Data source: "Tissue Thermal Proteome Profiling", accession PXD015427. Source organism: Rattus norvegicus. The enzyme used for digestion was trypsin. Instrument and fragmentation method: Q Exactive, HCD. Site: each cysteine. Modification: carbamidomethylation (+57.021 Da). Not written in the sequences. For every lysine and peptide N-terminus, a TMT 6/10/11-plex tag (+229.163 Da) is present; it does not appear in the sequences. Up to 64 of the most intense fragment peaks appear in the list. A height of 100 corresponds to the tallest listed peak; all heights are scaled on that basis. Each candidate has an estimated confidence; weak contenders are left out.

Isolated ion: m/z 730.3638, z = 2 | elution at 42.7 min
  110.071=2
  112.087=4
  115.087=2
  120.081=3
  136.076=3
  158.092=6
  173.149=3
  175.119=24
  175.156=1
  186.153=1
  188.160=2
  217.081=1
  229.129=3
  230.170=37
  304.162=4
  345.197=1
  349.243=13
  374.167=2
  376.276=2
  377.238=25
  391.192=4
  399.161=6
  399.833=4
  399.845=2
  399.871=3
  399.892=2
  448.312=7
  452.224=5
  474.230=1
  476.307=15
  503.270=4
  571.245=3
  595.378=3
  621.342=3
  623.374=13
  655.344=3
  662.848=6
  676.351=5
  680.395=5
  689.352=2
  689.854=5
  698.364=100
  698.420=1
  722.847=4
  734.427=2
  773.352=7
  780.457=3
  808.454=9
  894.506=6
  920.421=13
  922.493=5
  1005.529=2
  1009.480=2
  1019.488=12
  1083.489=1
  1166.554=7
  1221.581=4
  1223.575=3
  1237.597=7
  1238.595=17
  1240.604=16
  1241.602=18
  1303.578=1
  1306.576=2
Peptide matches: {"FVFGQNM(ox)SER": 0.99}
Mass error: +0.1 ppm; Intensity explained: 67%; Backbone bonds with an ion: 9 of 9; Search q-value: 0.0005; Precursor neutral mass: 1458.713 Da; Order not shown by the fragments: none
Fragment matches: immonium R-17 112.087 | immonium F 120.081 | y1-17 158.092 | y1 175.119 | cleaved tag 230.170 | y2 304.162 | a1 349.243 | y3-17 374.167 | b1 377.238 | y3 391.192 | a2 448.312 | y4-64 474.230 | b2 476.307 | a3 595.378 | b3 623.374 | b4 680.395 | parent-64^2 698.364 | y7-64 773.352 | a5 780.457 | b5 808.454 | a6 894.506 | y8-64 920.421 | b6 922.493 | b7-64 1005.529 | y9-64 1019.488 | y9 1083.489